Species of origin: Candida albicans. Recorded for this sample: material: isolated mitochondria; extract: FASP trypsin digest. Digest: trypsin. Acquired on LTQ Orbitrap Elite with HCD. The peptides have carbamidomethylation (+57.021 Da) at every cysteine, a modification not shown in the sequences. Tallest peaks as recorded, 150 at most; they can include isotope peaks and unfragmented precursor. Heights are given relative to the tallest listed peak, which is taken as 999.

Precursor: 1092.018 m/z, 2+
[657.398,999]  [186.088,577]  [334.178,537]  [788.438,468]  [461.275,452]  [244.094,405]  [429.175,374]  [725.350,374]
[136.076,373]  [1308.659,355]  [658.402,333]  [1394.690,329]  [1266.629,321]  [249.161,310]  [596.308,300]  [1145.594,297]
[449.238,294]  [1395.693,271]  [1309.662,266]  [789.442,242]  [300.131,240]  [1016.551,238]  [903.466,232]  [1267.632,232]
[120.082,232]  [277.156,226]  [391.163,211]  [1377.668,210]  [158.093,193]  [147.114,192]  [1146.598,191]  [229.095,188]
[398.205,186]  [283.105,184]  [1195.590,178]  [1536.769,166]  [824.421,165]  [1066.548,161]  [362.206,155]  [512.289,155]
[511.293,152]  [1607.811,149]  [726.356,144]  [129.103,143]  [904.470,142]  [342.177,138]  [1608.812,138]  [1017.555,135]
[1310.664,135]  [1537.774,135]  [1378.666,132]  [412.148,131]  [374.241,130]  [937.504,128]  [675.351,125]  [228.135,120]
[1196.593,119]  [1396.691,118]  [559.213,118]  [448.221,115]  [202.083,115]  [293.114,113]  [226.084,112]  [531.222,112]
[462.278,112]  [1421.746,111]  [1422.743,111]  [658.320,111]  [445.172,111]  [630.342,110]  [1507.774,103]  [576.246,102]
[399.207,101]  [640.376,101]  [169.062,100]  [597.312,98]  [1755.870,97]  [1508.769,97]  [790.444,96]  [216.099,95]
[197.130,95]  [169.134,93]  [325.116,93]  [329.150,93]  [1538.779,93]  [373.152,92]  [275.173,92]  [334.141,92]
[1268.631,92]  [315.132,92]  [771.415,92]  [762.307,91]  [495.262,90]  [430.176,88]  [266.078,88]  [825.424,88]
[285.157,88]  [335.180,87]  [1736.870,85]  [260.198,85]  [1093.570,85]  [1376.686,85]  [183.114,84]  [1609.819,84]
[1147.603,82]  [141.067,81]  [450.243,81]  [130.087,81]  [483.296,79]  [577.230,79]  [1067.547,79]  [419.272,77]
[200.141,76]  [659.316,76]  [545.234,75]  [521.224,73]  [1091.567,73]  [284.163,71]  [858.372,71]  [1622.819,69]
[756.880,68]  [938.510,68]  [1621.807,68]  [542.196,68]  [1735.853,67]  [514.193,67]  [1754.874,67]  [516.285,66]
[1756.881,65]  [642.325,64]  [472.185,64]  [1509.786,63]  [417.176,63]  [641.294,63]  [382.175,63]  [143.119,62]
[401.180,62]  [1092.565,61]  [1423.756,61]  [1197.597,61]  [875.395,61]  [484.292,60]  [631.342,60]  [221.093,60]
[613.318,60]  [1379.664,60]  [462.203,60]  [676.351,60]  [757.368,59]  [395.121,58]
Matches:
#1 NANEFADLYELDMPVSNIK, 90%
PTMs: none
Elemental formula: C96H147N23O33S
Order not fixed by the main ion series: N1-A2, P14-V15
Peak labels: [(120.082, "imm F"), (129.103, "y_1-H2O"), (130.087, "y_1-NH3"), (136.076, "imm Y"), (147.114, "y_1"), (158.093, "a_2"), (169.062, "b_2-NH3"), (169.134, "int. PV-CO"), (186.088, "b_2"), (197.130, "int. PV"), (200.141, "int. NI-CO"), (202.083, "int. SN"), (216.099, "int. NE-CO"), (226.084, "int. NE-H2O"), (228.135, "int. NI"), (244.094, "int. NE"), (260.198, "y_2"), (283.105, "b_3-NH3"), (284.163, "int. PVS"), (293.114, "int. YE"), (300.131, "b_3"), (315.132, "int. ANE"), (334.141, "int. FAD"), (373.152, "int. NEF-H2O"), (374.241, "y_3"), (391.163, "int. NEF"), (398.205, "int. PVSN"), (399.207, "int. PVSN 13C"), (401.180, "a_4"), (412.148, "b_4-NH3"), (429.175, "b_4"), (430.176, "b_4 13C"), (461.275, "y_4"), (462.203, "int. ANEF"), (462.278, "y_4 13C"), (511.293, "int. PVSNI"), (521.224, "int. DLYE"), (559.213, "b_5-NH3"), (576.246, "b_5"), (640.376, "y_6-NH3"), (657.398, "y_6"), (658.402, "y_6 13C"), (762.307, "b_7"), (771.415, "y_7-NH3"), (788.438, "y_7"), (789.442, "y_7 13C"), (790.444, "y_7 13C2"), (858.372, "b_8-NH3"), (875.395, "b_8"), (903.466, "y_8"), (904.470, "y_8 13C"), (1016.551, "y_9"), (1017.555, "y_9 13C"), (1145.594, "y_10"), (1146.598, "y_10 13C"), (1147.603, "y_10 13C2"), (1308.659, "y_11"), (1309.662, "y_11 13C"), (1310.664, "y_11 13C2"), (1421.746, "y_12"), (1422.743, "y_12 13C"), (1423.756, "y_12 13C2"), (1536.769, "y_13"), (1537.774, "y_13 13C"), (1538.779, "y_13 13C2"), (1607.811, "y_14"), (1608.812, "y_14 13C"), (1609.819, "y_14 13C2"), (1736.870, "y_15-H2O"), (1754.874, "y_15"), (1755.870, "y_15 13C"), (1756.881, "y_15 13C2")]
Likely co-fragmented peptide: IYGLNNIQAEELVEFSSGAK, 2+, precursor 1091.56. Ions: y_3 275.173, b_2 277.156, b_3 334.178, y_4 362.206, y_5 449.238, y_6 596.308, b_6 675.351, y_7 725.350, y_8 824.421, y_9 937.504, y_10 1066.548, y_11 1195.590, y_12 1266.629, y_13 1394.690, y_14 1507.774, y_15 1621.807, y_16 1735.853